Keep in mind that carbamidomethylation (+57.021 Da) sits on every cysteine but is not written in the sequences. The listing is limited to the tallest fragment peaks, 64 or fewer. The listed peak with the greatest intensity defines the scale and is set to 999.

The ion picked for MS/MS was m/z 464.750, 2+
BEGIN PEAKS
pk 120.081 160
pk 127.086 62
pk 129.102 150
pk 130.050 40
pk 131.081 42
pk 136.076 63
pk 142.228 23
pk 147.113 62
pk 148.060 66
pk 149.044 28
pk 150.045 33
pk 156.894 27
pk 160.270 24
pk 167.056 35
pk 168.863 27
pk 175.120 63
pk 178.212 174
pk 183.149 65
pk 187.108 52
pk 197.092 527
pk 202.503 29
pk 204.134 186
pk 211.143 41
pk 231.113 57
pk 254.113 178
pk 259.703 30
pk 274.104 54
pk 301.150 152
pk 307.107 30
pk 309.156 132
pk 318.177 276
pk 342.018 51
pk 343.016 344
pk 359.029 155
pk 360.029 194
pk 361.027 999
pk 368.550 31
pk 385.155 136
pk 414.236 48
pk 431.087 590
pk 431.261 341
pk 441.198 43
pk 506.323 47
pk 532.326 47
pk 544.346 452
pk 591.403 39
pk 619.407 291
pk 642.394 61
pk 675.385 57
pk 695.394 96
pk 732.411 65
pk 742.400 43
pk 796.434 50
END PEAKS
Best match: VN[-17.0265]GMLLNGK, 75%
Precursor neutral mass: 927.485 Da
Assigned peaks:
197.092: b2
544.346: y5
431.261: y4
318.177: y3
204.134: y2
254.113: b3
301.150: y3-NH3
129.102: y1-H2O
385.155: b4
732.411: y7
147.113: y1
675.385: y6
187.108: y2-NH3
414.236: y4-NH3

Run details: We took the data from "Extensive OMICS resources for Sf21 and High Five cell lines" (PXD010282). The study covers Spodoptera frugiperda and Trichoplusia ni. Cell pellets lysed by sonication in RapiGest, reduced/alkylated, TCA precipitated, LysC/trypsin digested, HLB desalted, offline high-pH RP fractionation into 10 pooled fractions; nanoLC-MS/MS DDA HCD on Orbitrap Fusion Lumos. The sample: strain: High Five; material: cells; extract: tryptic peptides, high pH reversed-phase prefractionated; method: MaxQuant Andromeda peak list, HCD FTMS. The enzyme used for digestion was trypsin. Processing: isotope clusters collapsed and converted to charge 1; other peaks left as measured.